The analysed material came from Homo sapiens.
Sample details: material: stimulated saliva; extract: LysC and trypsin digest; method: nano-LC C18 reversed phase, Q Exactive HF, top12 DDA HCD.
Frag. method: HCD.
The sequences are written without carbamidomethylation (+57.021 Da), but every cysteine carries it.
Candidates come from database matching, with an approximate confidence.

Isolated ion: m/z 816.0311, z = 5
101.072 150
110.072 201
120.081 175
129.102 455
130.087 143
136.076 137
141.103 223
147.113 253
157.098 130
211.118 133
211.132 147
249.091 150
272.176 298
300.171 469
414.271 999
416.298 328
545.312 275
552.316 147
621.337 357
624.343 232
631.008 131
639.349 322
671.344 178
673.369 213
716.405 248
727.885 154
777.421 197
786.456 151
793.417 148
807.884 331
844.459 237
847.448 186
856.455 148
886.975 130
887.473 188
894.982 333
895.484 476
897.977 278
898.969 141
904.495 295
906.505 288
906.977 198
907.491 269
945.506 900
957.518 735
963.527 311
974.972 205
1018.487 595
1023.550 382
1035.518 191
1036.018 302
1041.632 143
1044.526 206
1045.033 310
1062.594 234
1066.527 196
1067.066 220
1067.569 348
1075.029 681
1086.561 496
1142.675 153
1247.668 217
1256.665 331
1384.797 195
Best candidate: KLTTPTYGDLNHLVSATMSGVTTCLRFPGQLNADLRK (strong)
Mods: only the fixed ones | Calculated mass: 4075.0983 Da | Explained intensity: 43% | Measured neutral mass: 4075.119 Da
Fragment annotation:
101.07: imm(Q)
110.07: imm(H)
120.08: imm(F)
129.10: y1-H2O
130.09: y1-NH3
136.08: imm(Y)
147.11: y1
416.30: y3
621.34: y11-NH3^2+
671.34: b12^2+
716.41: y6
727.89: b13^2+
777.42: b14^2+
844.46: y14^2+
847.45: b16-H2O^2+
856.46: b16^2+
894.98: y15^2+
895.48: y15^2+ iso1
897.98: b17-H2O^2+
906.98: b17^2+
945.51: y16^2+
1023.55: y18^2+
1035.52: b20-H2O^2+
1036.02: b20-NH3^2+
1044.53: b20^2+
1045.03: b20^2+ iso1
1067.07: y19^2+
1067.57: y19^2+ iso1